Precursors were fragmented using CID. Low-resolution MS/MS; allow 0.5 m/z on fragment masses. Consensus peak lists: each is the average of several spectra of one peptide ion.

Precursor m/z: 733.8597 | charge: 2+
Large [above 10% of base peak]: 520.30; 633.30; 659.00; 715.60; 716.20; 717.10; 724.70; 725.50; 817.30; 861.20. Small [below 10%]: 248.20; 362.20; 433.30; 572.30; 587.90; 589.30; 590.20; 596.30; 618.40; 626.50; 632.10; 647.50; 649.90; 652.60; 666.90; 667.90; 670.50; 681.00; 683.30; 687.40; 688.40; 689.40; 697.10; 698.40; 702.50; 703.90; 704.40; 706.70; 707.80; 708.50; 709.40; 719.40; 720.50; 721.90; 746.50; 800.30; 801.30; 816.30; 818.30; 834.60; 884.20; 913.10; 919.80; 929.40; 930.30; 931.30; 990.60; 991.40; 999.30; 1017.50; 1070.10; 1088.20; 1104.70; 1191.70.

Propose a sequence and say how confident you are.
1) QSFNEDLLSANTK	near certain

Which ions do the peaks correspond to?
{"248.20": "y2", "362.20": "y3", "433.30": "y4", "520.30": "y5", "589.30": "b5-NH3", "590.20": "b5-NH3 isotope", "626.50": "y11++", "633.30": "y6", "724.70": "prec-H2O++", "746.50": "y7", "816.30": "b7-H2O", "817.30": "b7-NH3", "818.30": "b7-NH3 isotope", "929.40": "b8-H2O", "990.60": "y9", "991.40": "y9 isotope", "1017.50": "b9-NH3", "1104.70": "y10"}

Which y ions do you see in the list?
y2, y3, y4, y5, y6, y7, y9, y10 and y11.

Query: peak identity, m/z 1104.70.
m/z 1104.70: y10, the last 10 residues (NEDLLSANTK), charge 1+.

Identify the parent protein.
Protein MON2 homolog (mon2, Q09853), residues 737 to 749.